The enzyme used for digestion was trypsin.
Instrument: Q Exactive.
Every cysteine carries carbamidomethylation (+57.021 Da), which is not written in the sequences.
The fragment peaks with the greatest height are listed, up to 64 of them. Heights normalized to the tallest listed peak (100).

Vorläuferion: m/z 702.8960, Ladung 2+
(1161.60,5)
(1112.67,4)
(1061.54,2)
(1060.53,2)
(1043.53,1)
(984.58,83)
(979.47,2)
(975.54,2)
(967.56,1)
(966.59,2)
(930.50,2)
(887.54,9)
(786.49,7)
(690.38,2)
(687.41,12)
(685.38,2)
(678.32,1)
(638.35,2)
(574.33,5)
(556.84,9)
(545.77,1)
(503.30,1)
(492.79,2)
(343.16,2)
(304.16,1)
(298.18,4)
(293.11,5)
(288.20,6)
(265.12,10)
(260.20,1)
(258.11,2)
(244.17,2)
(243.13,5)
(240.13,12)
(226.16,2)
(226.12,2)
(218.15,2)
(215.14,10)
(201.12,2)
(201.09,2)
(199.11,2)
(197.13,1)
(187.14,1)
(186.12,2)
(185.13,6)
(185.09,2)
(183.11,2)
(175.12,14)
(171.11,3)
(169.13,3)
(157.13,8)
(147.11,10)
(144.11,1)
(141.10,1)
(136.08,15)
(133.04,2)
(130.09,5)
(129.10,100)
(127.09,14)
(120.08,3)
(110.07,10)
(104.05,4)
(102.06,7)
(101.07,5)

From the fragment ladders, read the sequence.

The precursor m/z of 702.8960 at charge 2+ translates to a neutral mass of 1403.777 Da.

y ladder, starting at 19.018 for water plus a proton, read from the C-terminus:
y1 175.12: +156.10 = R
y2 288.20: +113.08 = L/I
y4 503.30: +215.10 = possibly N + T, or Q + S (order not shown)
y5 574.33: +71.03 = A
y6 687.41: +113.08 = L/I
y7 786.49: +99.08 = V
y8 887.54: +101.05 = T
y9 984.58: +97.04 = P
y10 1112.67: +128.09 = K
Taking the last y ion from MH+ leaves 292.11 = possibly E + Y (order not shown)

That gives (292.11 Da)KPTVLA(215.10 Da)LR; these steps do not settle the rest. I and L are not distinguished.

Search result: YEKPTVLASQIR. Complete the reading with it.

The gap of 292.11 is YE, calculated 292.106.
The gap of 215.10 is SQ, calculated 215.091.
The whole peptide comes to 1403.777 Da, against 1403.777 measured.

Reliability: 0.99
Fragment matches: 175.12 y1, 288.20 y2, 503.30 y4, 574.33 y5, 687.41 y6, 786.49 y7, 887.54 y8, 984.58 y9, 492.79 y9++, 1112.67 y10, 556.84 y10++, 293.11 b2, 966.59 y9-H2O, 967.56 y9-NH3, 265.12 a2, 157.13 int LA-CO, 171.11 int PT-CO, 183.11 int TV-H2O, 185.13 int LA, 199.11 int PT, 201.12 int TV, 226.16 int KP, 298.18 int PTV, 101.07 Imm-Q, 102.06 Imm-E, 136.08 Imm-Y